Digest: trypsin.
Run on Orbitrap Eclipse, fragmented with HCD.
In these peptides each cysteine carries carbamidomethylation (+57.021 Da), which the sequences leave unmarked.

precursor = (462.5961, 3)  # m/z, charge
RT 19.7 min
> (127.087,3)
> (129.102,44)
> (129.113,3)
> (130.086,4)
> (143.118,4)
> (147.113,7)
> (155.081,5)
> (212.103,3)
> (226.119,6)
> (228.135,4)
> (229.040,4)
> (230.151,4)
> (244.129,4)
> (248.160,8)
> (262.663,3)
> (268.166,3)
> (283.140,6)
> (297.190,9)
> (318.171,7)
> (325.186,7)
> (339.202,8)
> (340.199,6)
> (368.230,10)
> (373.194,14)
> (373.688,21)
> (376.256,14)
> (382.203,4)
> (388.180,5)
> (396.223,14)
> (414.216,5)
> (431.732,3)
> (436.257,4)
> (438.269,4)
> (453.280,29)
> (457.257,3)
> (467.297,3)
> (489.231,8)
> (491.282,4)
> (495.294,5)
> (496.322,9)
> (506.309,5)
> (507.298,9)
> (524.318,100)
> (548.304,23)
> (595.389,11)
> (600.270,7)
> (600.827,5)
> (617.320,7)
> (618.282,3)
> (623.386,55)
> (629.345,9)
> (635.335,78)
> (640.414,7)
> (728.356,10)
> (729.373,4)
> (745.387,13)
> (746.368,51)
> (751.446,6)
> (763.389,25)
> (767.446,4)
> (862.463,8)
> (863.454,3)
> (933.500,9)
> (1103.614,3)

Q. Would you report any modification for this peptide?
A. No modification to report.

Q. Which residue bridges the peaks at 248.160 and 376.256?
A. The residue matching the gap of 128.096 is lysine (K), residue mass 128.095.

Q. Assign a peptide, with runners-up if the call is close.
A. KGPGLAVQSGDKTK
Confidence: 0.99

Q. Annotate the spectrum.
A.
  147.113 y1+
  248.160 y2+
  376.256 y3+
  491.282 y4+
  548.304 y5+
  635.335 y6+
  318.171 y6++
  763.389 y7+
  382.203 y7++
  862.463 y8+
  431.732 y8++
  933.500 y9+
  1103.614 y11+
  600.827 y12++
  629.345 y13++
  340.199 b4+
  453.280 b5+
  524.318 b6+
  262.663 b6++
  623.386 b7+
  751.446 b8+
  129.102 y1-H2O+
  130.086 y1-NH3+
  230.151 y2-H2O+
  617.320 y6-H2O+
  745.387 y7-H2O+
  746.368 y7-NH3+
  373.194 y7-H2O++
  373.688 y7-NH3++
  436.257 b5-NH3+
  506.309 b6-H2O+
  507.298 b6-NH3+
  496.322 a6+
  595.389 a7+
  127.087 int(GP-CO)
  155.081 int(GP)
  212.103 int(GPG)
  228.135 int(VQ)
  244.129 int(DK)
  268.166 int(PGL)
  325.186 int(GPGL)
  339.202 int(PGLA)
  388.180 int(SGDK)
  438.269 int(PGLAV)

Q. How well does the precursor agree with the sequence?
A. The mass error is -0.7 ppm, as the calculated m/z is 462.5964.